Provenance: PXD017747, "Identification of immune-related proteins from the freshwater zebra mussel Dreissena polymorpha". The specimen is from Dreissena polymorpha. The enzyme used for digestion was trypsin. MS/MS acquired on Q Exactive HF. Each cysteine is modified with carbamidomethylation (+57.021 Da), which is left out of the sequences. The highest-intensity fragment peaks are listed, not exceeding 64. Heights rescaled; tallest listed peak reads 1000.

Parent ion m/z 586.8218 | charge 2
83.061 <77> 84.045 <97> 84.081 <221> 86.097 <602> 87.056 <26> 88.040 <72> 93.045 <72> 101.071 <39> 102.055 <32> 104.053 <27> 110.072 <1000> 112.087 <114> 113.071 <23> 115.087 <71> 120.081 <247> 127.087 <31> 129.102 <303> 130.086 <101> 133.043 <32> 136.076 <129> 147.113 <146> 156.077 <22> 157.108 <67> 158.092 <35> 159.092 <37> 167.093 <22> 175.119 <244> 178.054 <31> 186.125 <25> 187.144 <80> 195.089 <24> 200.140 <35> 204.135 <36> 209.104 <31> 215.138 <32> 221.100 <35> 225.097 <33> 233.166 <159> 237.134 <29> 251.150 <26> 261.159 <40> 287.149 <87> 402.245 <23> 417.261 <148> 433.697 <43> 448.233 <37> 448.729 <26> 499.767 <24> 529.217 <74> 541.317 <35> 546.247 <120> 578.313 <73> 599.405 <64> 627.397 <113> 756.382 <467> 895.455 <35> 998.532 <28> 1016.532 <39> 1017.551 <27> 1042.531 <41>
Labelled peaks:
y1 +R	175.119
y4 +PCN	546.247
y6 +PL	756.382
b2 +IF	261.159
b3 +R	417.261
b5 +PL	627.397
b8 +PCN	998.532
b8²⁺	499.767
y1-H2O	157.108
y1-NH3	158.092
y4-NH3	529.217
y7-NH3	895.455
y7-NH3²⁺	448.233
y8-NH3	1042.531
a2	233.166
a5	599.405
p-NH3²⁺	578.313
immonium L/I	86.097
immonium N	87.056
immonium R-NH3	112.087
immonium F	120.081
immonium C(cam)	133.043
Proposed peptide: IFRPLPCNR - 80%
Neutral mass: 1171.629 Da